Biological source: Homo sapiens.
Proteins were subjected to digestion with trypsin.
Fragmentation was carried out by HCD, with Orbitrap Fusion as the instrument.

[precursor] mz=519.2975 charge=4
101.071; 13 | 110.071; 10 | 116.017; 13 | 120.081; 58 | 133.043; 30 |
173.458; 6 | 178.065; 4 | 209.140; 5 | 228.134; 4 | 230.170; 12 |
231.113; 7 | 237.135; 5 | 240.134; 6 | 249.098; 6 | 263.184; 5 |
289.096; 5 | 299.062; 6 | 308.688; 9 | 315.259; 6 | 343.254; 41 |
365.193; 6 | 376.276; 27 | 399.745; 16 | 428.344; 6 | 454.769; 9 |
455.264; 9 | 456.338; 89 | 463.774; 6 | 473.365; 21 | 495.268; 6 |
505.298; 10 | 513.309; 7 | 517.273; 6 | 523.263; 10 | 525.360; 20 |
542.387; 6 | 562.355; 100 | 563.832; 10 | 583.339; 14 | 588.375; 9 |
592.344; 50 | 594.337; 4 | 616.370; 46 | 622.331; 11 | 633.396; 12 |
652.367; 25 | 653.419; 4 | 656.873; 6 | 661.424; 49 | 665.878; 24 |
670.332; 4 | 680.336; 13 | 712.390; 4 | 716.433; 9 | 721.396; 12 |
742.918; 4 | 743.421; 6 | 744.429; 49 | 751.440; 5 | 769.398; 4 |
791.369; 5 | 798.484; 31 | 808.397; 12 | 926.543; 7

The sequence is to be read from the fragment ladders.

The neutral mass calculated from the precursor m/z 519.2975 and charge 4+ is 2073.161 Da.

y-ion ladder, read starting at the C-terminus, from H2O plus a proton (19.018):
y1 376.276: +357.258 = K(+229.16)
y2 562.355: +186.079 = W
y3 661.424: +99.069 = V
y4 798.484: +137.060 = H
y5 926.543: +128.059 = Q
Remainder from the last y ion to MH+: 1147.63 = an unresolved gap

Take a proton (1.007) as the start and read the b series from the N-terminus:
b1 343.254: +342.247 = L/I with the terminal +229.16
b2 456.338: +113.084 = L/I
b3 616.370: +160.032 = C(+57.02)
b4 744.429: +128.059 = Q

Given the precursor mass, the b ion at 744.429 and the y ion at 926.543 break bonds that are 404.20 apart: an unresolved gap

These steps get as far as (+229.16)-LLC(+57.02)Q<gap 404.20>QHVWK(+229.16), leaving the gaps open. I and L are not distinguished.

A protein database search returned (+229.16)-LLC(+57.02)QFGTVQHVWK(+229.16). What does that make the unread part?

404.20: FGTV, 404.206 by calculation
Peptide mass: 2073.160 Da (calculated).

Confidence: very strong
Peak identities: 101.071 Imm-Q | 110.071 Imm-H | 120.081 Imm-F | 133.043 Imm-C(cam) | 209.140 int HV-CO | 228.134 int VQ | 230.170 cleaved tag | 237.135 int HV | 289.096 int C(+57.02)Q | 315.259 a1 | 343.254 b1 | 365.193 int VQH | 376.276 y1 | 399.745 y4++ | 428.344 a2 | 455.264 y5-NH3++ | 456.338 b2 | 463.774 y5++ | 513.309 y6++ | 562.355 y2 | 563.832 y7++ | 583.339 y8-H2O++ | 588.375 a3 | 592.344 y8++ | 616.370 b3 | 656.873 y9-H2O++ | 661.424 y3 | 665.878 y9++ | 716.433 a4 | 721.396 y10-NH3++ | 744.429 b4 | 798.484 y4 | 926.543 y5